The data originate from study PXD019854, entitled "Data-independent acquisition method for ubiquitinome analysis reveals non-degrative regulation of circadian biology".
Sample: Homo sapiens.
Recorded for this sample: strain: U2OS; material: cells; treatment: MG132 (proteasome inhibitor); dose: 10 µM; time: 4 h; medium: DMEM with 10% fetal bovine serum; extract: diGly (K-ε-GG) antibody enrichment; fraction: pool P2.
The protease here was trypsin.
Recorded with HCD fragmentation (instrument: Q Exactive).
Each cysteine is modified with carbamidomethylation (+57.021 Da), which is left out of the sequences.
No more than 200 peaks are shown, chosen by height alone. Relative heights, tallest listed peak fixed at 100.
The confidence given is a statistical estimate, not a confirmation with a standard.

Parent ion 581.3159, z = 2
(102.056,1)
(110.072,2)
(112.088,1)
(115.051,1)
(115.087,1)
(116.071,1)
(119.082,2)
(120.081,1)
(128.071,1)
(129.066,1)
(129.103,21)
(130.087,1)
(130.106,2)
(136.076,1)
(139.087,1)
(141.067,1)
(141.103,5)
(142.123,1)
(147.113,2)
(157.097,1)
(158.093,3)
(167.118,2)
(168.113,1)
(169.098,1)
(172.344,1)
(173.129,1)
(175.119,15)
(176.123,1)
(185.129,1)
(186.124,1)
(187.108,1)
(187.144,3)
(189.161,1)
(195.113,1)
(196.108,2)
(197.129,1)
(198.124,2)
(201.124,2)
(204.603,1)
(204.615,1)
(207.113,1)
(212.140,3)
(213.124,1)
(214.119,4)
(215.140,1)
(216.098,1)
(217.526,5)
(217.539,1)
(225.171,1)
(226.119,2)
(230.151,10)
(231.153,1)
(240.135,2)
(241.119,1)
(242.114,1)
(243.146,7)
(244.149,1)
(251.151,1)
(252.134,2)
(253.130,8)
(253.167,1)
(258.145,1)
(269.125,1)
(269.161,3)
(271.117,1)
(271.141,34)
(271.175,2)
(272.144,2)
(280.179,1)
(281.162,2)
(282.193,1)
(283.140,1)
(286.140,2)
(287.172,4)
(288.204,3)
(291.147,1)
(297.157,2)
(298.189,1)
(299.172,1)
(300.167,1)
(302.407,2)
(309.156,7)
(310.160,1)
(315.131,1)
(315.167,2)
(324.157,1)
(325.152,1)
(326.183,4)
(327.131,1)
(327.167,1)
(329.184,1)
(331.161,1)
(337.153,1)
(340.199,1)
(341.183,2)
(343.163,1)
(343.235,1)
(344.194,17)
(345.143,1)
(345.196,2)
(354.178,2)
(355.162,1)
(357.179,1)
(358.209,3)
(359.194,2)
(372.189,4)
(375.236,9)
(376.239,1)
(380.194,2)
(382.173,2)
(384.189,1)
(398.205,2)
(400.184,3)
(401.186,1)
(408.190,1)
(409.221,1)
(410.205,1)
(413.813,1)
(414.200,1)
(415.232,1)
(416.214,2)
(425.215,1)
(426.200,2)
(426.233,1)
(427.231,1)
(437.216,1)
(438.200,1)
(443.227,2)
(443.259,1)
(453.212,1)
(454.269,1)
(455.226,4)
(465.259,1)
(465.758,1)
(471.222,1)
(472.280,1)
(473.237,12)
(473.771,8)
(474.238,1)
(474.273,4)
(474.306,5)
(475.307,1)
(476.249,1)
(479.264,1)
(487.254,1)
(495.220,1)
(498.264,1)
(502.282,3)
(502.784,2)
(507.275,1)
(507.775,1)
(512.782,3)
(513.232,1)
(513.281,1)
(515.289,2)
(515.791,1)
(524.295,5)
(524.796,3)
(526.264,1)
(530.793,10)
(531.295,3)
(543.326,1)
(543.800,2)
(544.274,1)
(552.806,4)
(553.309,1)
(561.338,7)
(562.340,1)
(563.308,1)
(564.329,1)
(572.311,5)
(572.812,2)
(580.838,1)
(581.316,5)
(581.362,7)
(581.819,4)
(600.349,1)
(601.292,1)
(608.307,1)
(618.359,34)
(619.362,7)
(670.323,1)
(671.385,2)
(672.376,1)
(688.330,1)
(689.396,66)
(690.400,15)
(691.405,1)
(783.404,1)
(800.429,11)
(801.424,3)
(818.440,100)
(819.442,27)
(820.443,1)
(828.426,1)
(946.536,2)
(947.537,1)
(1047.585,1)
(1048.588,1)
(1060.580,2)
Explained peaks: 102.06 Imm-E; 112.09 Imm-R-NH3; 129.07 internal AG; 158.09 y(1)-NH3; 169.10 internal SV-H2O; 173.13 internal SL-CO; 175.12 y(1); 176.12 y(1) isotope; 187.11 internal SV; 201.12 internal SL; 216.10 internal AGS; 271.18 y(2)-NH3; 288.20 y(2); 315.17 internal AGSV; 326.18 b(2)-H2O; 327.17 b(2)-NH3; 331.16 internal GSVS; 344.19 b(2); 345.14 internal EAGS; 345.20 b(2) isotope; 354.18 internal K(+114.04)E-H2O; 358.21 y(3)-NH3; 372.19 internal K(+114.04)E; 375.24 y(3); 376.24 y(3) isotope; 425.22 internal K(+114.04)EA-H2O; 443.23 internal K(+114.04)EA; 455.23 b(3)-H2O; 473.24 b(3); 474.24 b(3) isotope; 474.31 y(4); 475.31 y(4) isotope; 526.26 b(4)-H2O; 530.79 y(9)(2+); 531.30 y(9)(2+) isotope; 543.33 y(5)-H2O; 544.27 b(4); 561.34 y(5); 562.34 y(5) isotope; 572.31 p-H2O(2+); 572.81 p-H2O(2+) isotope; 581.32 p(2+); 581.82 p(2+) isotope; 600.35 y(6)-H2O; 601.29 b(5); 618.36 y(6); 619.36 y(6) isotope; 670.32 b(6)-H2O; 671.39 y(7)-H2O; 672.38 y(7)-NH3; 688.33 b(6); 689.40 y(7); 690.40 y(7) isotope; 691.41 y(7) 2nd isotope; 800.43 y(8)-H2O; 818.44 y(8); 819.44 y(8) isotope; 820.44 y(8) 2nd isotope; 1060.58 y(9)
Ranking:
1) TK(+114.04)EAGSVSLR	99%
Modifications: a diglycine remnant of ubiquitin on K2
Molecular formula: C47H84N16O18
Calculated monoisotopic mass: 1160.6149 Da
Mass error: +2.0 ppm
Explained intensity: 59%
Protein match: Spectrin alpha chain, non-erythrocytic 1 (SPTAN1, Q13813)
Observed mass: 1160.617 Da
Termini: one end was not made by the enzyme